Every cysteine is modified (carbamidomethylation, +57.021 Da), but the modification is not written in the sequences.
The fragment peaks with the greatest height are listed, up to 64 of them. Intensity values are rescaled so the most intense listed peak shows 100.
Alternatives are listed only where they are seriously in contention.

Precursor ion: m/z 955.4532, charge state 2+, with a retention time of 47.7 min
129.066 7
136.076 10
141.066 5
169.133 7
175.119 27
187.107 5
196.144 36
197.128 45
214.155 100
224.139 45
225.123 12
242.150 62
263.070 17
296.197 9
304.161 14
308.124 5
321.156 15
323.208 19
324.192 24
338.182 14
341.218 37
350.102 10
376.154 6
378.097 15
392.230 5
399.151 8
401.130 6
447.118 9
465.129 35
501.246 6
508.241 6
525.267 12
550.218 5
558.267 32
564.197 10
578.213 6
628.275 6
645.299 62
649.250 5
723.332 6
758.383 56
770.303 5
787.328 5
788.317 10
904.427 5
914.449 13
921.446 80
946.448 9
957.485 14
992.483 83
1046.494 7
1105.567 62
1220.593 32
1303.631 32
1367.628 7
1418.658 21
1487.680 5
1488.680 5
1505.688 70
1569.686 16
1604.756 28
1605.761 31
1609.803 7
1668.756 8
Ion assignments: 175.12 y1 | 338.18 y2 | 501.25 y3 | 558.27 y4 | 645.30 y5 | 758.38 y6 | 921.45 y7 | 992.48 y8 | 1105.57 y9 | 1220.59 y10 | 1367.63 y11 | 1569.69 y13 | 1668.76 y14 | 242.15 b2 | 341.22 b3 | 321.16 y2-NH3 | 628.28 y5-NH3 | 904.43 y7-NH3 | 1303.63 y11-CH4SO | 1418.66 y12-CH4SO | 1505.69 y13-CH4SO | 1604.76 y14-CH4SO | 224.14 b2-H2O | 225.12 b2-NH3 | 323.21 b3-H2O | 324.19 b3-NH3 | 525.27 b5-H2O | 787.33 b7-H2O | 788.32 b7-NH3 | 214.16 a2 | 946.45 precursor-H2O++ | 187.11 internal VS | 263.07 internal DM[Oxidation] | 308.12 internal SGY | 350.10 internal SDM[Oxidation] | 376.15 internal M[Oxidation]DL | 378.10 internal DM[Oxidation]D | 465.13 internal SDM[Oxidation]D | 136.08 immonium Y | 1605.76 y14-CH4SO M+1
Plausible peptides: {"QLVSDM[Oxidation]DLAYLSGYYR": "99%"}
PTMs: oxidation on M6
Formula: C85H128N20O28S
Calculated monoisotopic mass: 1908.8928 Da
Precursor mass error: -0.5 ppm
Bond coverage: 13 of 15
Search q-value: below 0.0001

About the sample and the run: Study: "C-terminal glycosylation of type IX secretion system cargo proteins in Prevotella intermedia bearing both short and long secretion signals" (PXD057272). This one is from Prevotella intermedia ATCC 25611 = DSM 20706. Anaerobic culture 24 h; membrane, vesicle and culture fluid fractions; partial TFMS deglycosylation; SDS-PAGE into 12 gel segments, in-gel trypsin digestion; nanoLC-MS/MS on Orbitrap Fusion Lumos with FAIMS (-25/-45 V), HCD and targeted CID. Enzyme used for proteolysis: trypsin. Source instrument: Orbitrap Fusion Lumos.